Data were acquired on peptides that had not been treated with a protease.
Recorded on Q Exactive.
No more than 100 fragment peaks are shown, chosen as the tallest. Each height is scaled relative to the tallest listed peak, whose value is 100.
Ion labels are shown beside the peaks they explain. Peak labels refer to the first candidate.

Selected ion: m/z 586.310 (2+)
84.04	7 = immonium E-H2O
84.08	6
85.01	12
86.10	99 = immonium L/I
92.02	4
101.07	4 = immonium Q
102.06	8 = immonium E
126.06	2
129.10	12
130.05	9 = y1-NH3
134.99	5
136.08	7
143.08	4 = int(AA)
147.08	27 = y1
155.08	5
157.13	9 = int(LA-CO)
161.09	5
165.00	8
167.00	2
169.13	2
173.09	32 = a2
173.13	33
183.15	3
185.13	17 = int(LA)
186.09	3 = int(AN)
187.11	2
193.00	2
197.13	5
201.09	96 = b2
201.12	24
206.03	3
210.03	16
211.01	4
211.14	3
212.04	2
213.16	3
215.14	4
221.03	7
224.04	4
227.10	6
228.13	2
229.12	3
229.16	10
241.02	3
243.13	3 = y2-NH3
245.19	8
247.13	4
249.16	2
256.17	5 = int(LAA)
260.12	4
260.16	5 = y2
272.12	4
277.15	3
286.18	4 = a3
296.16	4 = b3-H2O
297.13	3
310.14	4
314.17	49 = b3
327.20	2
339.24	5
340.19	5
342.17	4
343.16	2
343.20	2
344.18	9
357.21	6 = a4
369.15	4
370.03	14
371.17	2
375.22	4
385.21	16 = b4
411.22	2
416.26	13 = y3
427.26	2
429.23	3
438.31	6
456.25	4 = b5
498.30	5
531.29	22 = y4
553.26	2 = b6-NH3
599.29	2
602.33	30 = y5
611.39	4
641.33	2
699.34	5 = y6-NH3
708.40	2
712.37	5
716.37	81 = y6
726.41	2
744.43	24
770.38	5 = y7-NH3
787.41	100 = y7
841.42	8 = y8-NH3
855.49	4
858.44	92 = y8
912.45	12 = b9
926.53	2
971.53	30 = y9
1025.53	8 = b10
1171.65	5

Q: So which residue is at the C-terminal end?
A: That is glutamine (Q).

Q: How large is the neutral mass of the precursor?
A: 1170.605 Da. Working: subtract the proton mass 1.00728 from the m/z, then multiply by 2.

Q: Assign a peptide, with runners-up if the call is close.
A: AELAANADRIQ [99%]

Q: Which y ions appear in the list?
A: y1, y2, y3, y4, y5, y6, y7, y8 and y9.

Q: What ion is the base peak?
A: You are looking at y7 at m/z 787.41, which corresponds to the last 7 residues (ANADRIQ), charge 1+.

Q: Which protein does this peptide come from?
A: Spectrin alpha chain (GEV33_009626, A0A8J6HEM6), residues 1545 to 1555.